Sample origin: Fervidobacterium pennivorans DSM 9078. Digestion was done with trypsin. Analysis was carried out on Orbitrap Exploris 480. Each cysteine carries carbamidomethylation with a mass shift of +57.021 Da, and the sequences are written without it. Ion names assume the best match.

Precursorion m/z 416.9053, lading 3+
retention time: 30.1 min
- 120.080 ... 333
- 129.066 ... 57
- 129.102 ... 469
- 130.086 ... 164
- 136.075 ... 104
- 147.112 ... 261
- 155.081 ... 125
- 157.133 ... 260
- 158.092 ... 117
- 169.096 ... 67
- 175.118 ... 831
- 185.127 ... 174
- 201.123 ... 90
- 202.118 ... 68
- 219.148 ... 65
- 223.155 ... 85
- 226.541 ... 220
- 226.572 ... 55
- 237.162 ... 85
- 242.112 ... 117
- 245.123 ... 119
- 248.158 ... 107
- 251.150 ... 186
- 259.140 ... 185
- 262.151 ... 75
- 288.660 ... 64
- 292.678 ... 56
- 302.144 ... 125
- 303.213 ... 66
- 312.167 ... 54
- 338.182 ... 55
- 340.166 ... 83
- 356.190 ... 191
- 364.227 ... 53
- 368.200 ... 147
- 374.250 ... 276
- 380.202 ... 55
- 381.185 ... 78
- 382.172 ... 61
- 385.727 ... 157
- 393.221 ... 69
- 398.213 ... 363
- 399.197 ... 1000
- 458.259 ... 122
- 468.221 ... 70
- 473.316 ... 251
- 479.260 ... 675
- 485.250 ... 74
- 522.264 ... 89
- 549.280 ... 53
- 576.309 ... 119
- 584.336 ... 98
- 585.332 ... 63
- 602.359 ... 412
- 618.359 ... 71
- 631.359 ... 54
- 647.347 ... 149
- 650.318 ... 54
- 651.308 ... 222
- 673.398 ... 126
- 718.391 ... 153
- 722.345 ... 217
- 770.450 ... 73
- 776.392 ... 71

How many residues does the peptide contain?
11 residues long.

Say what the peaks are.
y1: 175.118
y2: 303.213
y3: 374.250
y4: 473.316
y4^2: 237.162
y5: 602.359
y6: 673.398
y7: 770.450
y7^2: 385.727
b2: 251.150
b4: 479.260
b5: 576.309
b5^2: 288.660
b6: 647.347
b7: 776.392
y1-NH3: 158.092
y5-NH3: 585.332
y5-H2O^2: 292.678
a2: 223.155

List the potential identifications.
{"HLLDPAEVAKR": "secure, 99%"}